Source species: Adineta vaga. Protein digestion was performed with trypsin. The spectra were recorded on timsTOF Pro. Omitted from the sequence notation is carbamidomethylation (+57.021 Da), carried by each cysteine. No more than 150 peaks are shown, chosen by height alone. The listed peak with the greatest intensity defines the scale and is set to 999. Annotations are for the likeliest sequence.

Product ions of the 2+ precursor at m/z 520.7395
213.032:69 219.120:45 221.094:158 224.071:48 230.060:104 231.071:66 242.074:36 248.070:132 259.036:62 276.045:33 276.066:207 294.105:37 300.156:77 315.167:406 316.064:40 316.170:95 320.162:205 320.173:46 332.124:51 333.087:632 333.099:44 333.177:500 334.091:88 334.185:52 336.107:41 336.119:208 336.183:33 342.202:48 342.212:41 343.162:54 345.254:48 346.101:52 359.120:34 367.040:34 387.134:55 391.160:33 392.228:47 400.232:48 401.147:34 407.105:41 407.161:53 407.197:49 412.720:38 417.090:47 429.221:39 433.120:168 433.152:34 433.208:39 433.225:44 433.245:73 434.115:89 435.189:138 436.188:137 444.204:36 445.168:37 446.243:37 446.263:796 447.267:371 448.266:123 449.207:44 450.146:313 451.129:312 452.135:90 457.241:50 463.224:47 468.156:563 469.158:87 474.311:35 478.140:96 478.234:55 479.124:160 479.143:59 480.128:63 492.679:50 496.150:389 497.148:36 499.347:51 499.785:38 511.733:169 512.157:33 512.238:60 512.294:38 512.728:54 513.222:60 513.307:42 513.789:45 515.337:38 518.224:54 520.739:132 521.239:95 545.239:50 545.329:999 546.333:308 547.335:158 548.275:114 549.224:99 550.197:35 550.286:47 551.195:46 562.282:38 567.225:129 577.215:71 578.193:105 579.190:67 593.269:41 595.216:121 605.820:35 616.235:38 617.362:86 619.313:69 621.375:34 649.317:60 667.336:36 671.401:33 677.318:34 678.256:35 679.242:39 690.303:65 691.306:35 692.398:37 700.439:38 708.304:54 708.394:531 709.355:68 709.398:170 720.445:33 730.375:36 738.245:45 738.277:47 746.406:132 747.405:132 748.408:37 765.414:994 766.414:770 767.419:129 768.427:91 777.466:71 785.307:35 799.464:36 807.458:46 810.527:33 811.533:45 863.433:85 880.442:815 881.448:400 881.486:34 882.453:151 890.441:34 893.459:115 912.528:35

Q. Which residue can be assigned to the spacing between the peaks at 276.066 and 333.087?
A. Spacing 57.021 -> glycine (G), residue mass 57.021.

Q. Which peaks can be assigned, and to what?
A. 221.094: GY internal | 248.070: a2 | 276.066: b2 | 300.156: LEG internal | 315.167: y3-H2O | 316.170: y3-H2O iso1 | 320.162: GYV internal | 333.087: b3 | 333.177: y3 | 334.091: b3 iso1 | 336.119: DGY internal | 342.202: VLE internal | 433.245: GYVL internal | 435.189: DGYV internal | 446.263: y4 | 447.267: y4 iso1 | 468.156: a4 | 469.158: a4 iso1 | 478.140: b4-H2O | 479.143: b4-H2O iso1 | 496.150: b4 | 511.733: prec-H2O²⁺ | 512.238: prec-H2O²⁺ iso1 | 520.739: prec²⁺ | 521.239: prec²⁺ iso1 | 545.329: y5 | 546.333: y5 iso1 | 547.335: y5 iso2 | 567.225: a5 | 595.216: b5 | 708.304: b6 | 708.394: y6 | 709.398: y6 iso1 | 747.405: y7-H2O | 748.408: y7-H2O iso1 | 765.414: y7 | 766.414: y7 iso1 | 767.419: y7 iso2 | 768.427: y7 iso3 | 880.442: y8 | 881.448: y8 iso1 | 882.453: y8 iso2

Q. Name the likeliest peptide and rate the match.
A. CDGYVLEGK
Confidence in the match: very strong, 99%

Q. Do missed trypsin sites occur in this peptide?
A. Zero.

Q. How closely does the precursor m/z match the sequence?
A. The mass error is 0.0 ppm, as the calculated m/z is 520.7395.

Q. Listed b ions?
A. b2, b3, b4, b5 and b6.

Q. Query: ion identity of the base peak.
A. mz=545.329; ion=y5; description=the last 5 residues (VLEGK), charge 1+